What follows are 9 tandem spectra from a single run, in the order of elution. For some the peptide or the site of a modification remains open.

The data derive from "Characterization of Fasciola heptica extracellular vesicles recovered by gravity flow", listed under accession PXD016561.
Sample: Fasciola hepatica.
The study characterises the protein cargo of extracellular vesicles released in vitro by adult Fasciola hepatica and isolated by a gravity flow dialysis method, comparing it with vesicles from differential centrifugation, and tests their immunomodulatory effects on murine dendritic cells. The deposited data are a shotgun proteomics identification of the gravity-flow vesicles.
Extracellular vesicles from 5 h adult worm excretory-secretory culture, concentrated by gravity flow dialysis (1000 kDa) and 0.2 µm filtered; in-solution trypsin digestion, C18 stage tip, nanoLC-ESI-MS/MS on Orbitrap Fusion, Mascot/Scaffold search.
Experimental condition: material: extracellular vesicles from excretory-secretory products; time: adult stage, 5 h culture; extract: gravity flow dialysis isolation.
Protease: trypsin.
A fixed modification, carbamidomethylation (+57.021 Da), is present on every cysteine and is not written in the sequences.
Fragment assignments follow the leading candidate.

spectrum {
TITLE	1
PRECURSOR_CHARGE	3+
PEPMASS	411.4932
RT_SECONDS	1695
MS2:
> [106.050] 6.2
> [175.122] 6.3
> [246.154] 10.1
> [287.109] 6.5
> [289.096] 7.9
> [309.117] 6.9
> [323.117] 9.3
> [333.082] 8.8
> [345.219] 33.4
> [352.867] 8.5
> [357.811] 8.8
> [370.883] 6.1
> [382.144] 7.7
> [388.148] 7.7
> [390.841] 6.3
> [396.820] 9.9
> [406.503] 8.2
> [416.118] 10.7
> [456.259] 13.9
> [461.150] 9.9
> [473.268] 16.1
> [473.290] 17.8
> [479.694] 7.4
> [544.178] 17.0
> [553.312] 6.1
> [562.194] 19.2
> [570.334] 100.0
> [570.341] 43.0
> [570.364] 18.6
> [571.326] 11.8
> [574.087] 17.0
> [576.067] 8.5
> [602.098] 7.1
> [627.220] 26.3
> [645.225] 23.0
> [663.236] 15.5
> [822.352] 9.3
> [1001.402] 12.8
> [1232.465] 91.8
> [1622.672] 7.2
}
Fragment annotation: none made
Putative peptide: no peptide assigned
Observed mass: 1231.458 Da

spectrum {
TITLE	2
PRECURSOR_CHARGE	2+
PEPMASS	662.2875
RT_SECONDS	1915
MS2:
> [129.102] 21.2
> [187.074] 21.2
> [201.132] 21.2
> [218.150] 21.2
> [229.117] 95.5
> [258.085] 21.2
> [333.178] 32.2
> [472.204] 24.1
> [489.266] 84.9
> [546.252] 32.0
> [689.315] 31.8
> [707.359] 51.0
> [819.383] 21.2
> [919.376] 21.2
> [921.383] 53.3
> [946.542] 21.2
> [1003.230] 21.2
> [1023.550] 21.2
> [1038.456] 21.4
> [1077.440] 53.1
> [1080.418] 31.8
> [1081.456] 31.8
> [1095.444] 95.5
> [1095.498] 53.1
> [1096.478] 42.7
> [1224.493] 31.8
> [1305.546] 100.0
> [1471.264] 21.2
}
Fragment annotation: none made
Putative peptide: not identified
Observed mass: 1322.560 Da

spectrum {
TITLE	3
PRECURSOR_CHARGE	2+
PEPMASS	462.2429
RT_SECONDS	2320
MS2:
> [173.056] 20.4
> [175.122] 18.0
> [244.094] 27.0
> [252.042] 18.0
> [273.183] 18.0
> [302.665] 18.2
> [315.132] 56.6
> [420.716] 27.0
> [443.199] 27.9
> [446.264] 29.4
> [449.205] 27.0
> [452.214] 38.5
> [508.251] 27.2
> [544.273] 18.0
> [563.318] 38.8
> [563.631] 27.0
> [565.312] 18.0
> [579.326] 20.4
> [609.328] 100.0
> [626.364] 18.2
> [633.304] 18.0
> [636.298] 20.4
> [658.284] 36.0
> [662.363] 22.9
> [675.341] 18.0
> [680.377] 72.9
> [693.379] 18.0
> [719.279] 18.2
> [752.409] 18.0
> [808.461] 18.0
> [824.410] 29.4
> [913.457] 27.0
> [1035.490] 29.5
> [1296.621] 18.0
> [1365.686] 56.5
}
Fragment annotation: none made
Putative peptide: no confident match
Observed mass: 922.471 Da

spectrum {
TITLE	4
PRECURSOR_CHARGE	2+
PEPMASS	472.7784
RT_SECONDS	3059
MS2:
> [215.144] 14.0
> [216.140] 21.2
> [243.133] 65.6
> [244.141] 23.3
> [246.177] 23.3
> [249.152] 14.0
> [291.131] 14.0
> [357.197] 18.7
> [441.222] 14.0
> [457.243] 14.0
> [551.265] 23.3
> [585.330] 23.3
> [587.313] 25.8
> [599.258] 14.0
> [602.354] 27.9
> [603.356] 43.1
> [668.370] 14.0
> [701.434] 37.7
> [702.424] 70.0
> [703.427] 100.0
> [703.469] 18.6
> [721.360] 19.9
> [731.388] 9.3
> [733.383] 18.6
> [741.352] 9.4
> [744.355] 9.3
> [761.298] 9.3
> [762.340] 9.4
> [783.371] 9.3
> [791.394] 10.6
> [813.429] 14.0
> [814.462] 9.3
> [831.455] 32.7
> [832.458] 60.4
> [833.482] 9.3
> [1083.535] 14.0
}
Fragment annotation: none made
Putative peptide: not identified
Observed mass: 943.542 Da

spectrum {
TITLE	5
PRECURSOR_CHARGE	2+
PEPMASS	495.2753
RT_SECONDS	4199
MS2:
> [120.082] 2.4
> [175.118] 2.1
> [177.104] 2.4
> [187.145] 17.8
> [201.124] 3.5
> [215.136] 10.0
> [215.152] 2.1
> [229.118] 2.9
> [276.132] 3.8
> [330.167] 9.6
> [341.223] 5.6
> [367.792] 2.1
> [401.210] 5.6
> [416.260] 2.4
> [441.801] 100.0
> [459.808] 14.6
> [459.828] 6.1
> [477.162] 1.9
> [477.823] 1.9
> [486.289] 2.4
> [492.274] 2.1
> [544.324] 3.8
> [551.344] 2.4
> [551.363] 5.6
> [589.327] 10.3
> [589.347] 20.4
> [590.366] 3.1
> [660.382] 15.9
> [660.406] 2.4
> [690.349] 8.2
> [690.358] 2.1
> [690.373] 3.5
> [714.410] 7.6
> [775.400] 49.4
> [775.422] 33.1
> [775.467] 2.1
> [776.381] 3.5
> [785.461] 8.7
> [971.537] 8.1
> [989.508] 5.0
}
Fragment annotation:
175.118  y1
589.347  y5
660.382  y6
775.400  y7
215.136  b2
330.167  b3
401.210  b4
187.145  a2
120.082  immonium F
Putative peptide: TLDAPAVFR (confidence 55%)
Observed mass: 988.536 Da

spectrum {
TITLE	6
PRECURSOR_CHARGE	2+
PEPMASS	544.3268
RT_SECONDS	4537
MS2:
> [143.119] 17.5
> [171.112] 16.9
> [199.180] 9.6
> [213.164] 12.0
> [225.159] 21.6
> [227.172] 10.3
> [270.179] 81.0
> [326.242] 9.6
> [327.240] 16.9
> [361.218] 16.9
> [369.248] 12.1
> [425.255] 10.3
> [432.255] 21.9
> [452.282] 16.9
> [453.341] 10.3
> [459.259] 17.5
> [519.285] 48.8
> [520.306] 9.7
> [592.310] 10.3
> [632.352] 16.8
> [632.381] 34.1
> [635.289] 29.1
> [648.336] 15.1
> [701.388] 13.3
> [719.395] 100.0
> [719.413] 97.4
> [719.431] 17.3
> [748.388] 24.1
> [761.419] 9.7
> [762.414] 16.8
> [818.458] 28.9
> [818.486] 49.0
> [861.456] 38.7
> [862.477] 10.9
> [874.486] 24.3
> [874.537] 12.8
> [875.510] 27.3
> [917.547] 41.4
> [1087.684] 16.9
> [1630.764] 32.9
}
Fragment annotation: none made
Putative peptide: no peptide assigned
Observed mass: 1086.639 Da

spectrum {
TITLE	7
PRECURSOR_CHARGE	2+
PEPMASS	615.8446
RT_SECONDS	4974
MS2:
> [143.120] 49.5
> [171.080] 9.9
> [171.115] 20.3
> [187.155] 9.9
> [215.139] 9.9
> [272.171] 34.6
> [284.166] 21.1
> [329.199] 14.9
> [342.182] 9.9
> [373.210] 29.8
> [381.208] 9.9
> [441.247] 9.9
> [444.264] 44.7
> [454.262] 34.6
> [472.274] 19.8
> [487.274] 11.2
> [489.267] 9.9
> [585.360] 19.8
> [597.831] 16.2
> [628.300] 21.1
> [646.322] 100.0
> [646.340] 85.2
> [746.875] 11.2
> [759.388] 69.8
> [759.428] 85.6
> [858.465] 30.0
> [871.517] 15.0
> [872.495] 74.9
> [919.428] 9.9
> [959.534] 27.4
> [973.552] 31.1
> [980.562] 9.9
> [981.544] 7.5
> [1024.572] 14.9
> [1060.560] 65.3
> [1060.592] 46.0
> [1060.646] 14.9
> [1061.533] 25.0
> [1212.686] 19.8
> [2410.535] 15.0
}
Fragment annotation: none made
Putative peptide: no confident match
Observed mass: 1229.675 Da

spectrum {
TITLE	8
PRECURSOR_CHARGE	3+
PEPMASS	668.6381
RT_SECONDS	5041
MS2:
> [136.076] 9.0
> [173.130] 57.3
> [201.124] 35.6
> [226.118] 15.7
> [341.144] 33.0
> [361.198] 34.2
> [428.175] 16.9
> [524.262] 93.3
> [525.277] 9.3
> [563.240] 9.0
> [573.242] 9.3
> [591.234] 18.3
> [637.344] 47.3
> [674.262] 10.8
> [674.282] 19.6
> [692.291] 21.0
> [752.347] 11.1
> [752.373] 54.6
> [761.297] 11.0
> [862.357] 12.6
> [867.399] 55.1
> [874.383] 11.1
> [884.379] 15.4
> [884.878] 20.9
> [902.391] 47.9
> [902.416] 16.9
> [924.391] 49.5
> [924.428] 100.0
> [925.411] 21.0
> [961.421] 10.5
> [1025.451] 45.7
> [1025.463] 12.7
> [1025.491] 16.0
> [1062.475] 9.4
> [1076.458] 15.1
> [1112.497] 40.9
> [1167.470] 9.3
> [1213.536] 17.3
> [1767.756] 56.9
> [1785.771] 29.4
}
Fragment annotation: none made
Putative peptide: unknown
Observed mass: 2002.892 Da

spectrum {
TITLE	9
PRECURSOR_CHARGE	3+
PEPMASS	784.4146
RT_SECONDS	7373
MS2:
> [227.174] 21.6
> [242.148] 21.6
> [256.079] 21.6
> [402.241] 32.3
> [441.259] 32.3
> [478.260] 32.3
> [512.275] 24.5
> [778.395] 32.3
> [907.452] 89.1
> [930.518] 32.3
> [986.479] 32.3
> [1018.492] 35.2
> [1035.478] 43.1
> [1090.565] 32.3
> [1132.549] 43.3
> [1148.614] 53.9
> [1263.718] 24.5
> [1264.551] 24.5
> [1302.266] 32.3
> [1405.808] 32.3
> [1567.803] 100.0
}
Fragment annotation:
778.395  y7
907.452  y8
1148.614  y10
1090.565  b9
1018.492  y9-NH3
Putative peptide: VVVWNTYEVILQEANIFGEK (confidence 60%)
Observed mass: 2350.222 Da